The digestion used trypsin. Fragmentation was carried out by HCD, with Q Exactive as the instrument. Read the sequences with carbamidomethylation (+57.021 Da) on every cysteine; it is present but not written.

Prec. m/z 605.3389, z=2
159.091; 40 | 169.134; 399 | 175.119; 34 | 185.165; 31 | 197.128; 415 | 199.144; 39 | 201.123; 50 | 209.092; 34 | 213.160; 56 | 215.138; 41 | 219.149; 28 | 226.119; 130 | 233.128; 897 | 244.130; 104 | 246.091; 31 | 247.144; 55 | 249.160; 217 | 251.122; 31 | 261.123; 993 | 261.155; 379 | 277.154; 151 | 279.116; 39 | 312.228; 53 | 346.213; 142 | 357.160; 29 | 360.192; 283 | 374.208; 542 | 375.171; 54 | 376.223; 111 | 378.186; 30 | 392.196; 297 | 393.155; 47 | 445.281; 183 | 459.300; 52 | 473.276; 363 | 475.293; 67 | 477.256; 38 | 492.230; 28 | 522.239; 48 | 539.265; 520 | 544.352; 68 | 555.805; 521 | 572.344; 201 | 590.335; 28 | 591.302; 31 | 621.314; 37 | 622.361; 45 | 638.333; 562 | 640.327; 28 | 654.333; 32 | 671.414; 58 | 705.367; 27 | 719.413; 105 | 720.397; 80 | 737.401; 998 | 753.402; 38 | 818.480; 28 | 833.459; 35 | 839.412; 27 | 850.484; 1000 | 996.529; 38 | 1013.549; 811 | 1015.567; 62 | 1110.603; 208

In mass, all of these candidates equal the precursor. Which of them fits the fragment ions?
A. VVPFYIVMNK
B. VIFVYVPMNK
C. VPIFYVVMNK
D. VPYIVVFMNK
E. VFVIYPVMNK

D fits best. Matched b and y ions: 7 for A, 8 for B, 10 for C, 15 for D and 10 for E.

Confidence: high
Interpreted peaks: y7 = 850.484 | y6 = 737.401 | internal PY = 261.123 | internal PY-CO = 233.128 | y8 = 1013.549 | y5 = 638.333 | internal PYI = 374.208 | y9++ = 555.805 | y4 = 539.265 | b2 = 197.128 | a2 = 169.134 | y2 = 261.155 | b4 = 473.276 | y3 = 392.196 | b3 = 360.192 | internal YI-CO = 249.160 | y9 = 1110.603 | b5 = 572.344 | a4 = 445.281 | internal YI = 277.154 | internal VVF = 346.213 | internal YIV = 376.223 | internal PYIVVF = 719.413 | y2-NH3 = 244.130 | a5 = 544.352 | internal YIVV = 475.293 | b6 = 671.414 | internal IV = 213.160 | internal VF = 247.144 | y3-NH3 = 375.171 | internal IVV = 312.228 | y4-NH3 = 522.239 | internal FM = 279.116 | internal VV = 199.144 | y8-NH3 = 996.529 | internal VVFM = 477.256 | y7-NH3 = 833.459 | internal IV-CO = 185.165 | internal FM-CO = 251.122 | internal MN = 246.091 | internal VFM = 378.186 | internal VFMN = 492.230 | b7 = 818.480 | internal VF-CO = 219.149